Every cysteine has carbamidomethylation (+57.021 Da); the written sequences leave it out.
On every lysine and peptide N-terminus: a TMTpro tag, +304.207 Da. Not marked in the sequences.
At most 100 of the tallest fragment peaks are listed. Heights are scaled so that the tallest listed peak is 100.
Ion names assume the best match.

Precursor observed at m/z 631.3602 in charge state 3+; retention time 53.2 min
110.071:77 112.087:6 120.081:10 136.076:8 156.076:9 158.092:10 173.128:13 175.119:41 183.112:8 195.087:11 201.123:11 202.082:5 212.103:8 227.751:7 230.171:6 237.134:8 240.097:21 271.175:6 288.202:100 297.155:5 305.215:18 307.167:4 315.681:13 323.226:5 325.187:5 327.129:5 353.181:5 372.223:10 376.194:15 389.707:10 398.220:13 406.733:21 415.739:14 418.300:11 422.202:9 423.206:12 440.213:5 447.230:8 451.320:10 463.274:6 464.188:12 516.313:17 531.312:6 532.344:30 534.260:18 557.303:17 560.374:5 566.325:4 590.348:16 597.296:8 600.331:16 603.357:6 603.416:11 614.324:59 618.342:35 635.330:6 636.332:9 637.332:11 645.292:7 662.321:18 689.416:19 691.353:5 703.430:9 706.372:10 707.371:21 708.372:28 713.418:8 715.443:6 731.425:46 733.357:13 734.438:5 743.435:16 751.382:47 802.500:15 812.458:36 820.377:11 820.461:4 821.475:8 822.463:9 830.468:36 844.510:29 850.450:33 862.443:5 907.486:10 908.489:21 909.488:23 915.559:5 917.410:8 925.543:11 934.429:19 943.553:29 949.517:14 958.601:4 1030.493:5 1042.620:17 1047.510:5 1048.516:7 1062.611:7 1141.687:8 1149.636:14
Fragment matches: y(2) 288.202, immonium H 110.071, y(6) 614.324, y(7) 751.382, y(1) 175.119, b(5)-H2O 812.458, b(5) 830.468, y(8) 850.450, b(6) 943.553, tag ion 305.215, b(7) 1042.620, y(5) 557.303, b(2) 516.313, b(4) 743.435, y(7)++ 376.194, y(9) 949.517, y(11) 1149.636, internal LS-CO 173.128, internal LS 201.123, internal HG 195.087, b(6)-H2O 925.543, y(1)-NH3 158.092, internal GPG 212.103, y(6)-NH3 597.296, internal VH 237.134, b(8) 1141.687, internal LS-H2O 183.112, y(10) 1062.611, immonium R-NH3 112.087, a(4) 715.443, y(2)-NH3 271.175, internal GPGD 327.129, a(6) 915.559
Best candidate: PNNLSLVVHGPGDLR (99%)
PTMs: only the fixed ones | Formula: C77[13C]7H139N23[15N]2O24 | Theoretical neutral mass: 1891.0600 Da | Mass error: -0.7 ppm | Order not shown by the fragments: P1-N2, N3-L4, P11-D13

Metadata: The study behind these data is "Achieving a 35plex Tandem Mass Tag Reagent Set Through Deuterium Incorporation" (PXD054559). organism=Homo sapiens. Sample details: material: cells. Protein cleavage by trypsin. The spectra were recorded with HCD fragmentation.